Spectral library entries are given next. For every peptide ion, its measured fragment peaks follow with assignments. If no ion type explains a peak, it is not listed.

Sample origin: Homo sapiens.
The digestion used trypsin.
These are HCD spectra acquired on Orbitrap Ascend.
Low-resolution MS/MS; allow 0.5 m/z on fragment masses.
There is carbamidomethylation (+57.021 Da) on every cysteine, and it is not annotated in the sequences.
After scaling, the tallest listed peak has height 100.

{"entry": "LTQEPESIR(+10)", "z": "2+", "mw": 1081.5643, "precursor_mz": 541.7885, "productMz": [611.37, 868.50, 740.42, 306.21, 187.18, 969.56, 851.48, 532.83, 185.10, 385.25, 325.18, 167.12, 722.37, 850.45, 514.32, 472.24, 612.45, 197.13, 881.47, 485.23, 454.18], "ab": [100.0, 42.7, 42.2, 17.3, 15.4, 15.1, 12.9, 12.3, 11.2, 11.2, 11.1, 10.8, 8.6, 6.9, 6.2, 6.0, 4.3, 4.2, 3.8, 3.8, 3.6], "ann": ["y5", "y7", "y6", "y5^2+", "a2", "y8", "y7-NH3", "prec-H2O^2+", "y1", "y3", "b3-H2O", "y1-H2O", "y6-H2O", "y7-H2O", "y4", "b4", "y5 13C", "b2-H2O", "b8-NH3", "y8^2+", "b4-H2O"]}
Confidence in the match: firm

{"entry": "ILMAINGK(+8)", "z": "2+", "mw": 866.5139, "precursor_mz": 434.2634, "productMz": [641.40, 199.14, 326.18, 510.35, 754.45, 439.30, 227.14, 137.10, 309.13, 212.15, 624.37, 155.12, 422.23, 493.21, 492.35, 623.39, 429.31], "ab": [100.0, 71.1, 47.1, 45.8, 36.3, 25.1, 23.1, 21.8, 19.6, 15.4, 11.5, 10.0, 8.9, 6.8, 6.2, 5.3, 4.9], "ann": ["y6", "a2", "y3", "y5", "y7", "y4", "b2", "y1-H2O", "y3-NH3", "y2", "y6-NH3", "y1", "y4-NH3", "y5-NH3", "y5-H2O", "y6-H2O", "b4"]}
Confidence in the match: firm

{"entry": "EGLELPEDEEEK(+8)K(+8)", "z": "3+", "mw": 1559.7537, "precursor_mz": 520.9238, "productMz": [510.23, 1019.51, 566.63, 922.53, 793.40, 411.10, 215.08, 137.12, 291.18, 678.46, 169.00, 155.13, 187.06], "ab": [100.0, 24.2, 19.6, 15.1, 12.6, 10.8, 9.0, 8.4, 6.7, 6.7, 5.1, 5.0, 4.2], "ann": ["y8^2+", "y8", "y9^2+", "y7", "y6", "b4-H2O", "b4^2+", "y1-H2O", "y2", "y5", "b2-H2O", "y1", "b2"]}
Confidence in the match: firm

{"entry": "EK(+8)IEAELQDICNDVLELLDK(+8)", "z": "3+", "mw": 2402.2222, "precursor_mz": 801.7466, "productMz": [1064.58, 738.47, 1226.68, 1066.66, 496.37, 625.39, 837.58, 952.55, 690.34, 383.13, 1227.70, 270.13, 1209.64, 821.55, 708.44, 1065.52, 508.30, 379.17, 1046.53, 1454.68, 739.58, 248.08, 1177.59, 490.24, 613.73, 949.54, 1339.61, 579.30, 931.54, 670.45], "ab": [100.0, 85.8, 83.3, 68.0, 50.9, 50.5, 48.1, 41.0, 38.7, 36.7, 34.1, 29.8, 28.9, 27.3, 26.5, 25.5, 25.0, 23.4, 23.2, 23.1, 22.0, 19.0, 18.9, 18.4, 17.4, 16.7, 16.2, 14.8, 12.7, 12.5], "ann": ["b9", "y6", "y10", "y9", "y4", "y5", "y7", "y8", "b6-H2O", "y3", "y10 13C", "y2", "y10-NH3", "b7", "b6", "b9 13C", "b4", "b3", "b9-H2O", "y12", "y6 13C", "b2-H2O", "b10", "b4-H2O", "y10^2+", "b8", "y11", "b5", "b8-H2O", "y11^2+"]}
Confidence in the match: firm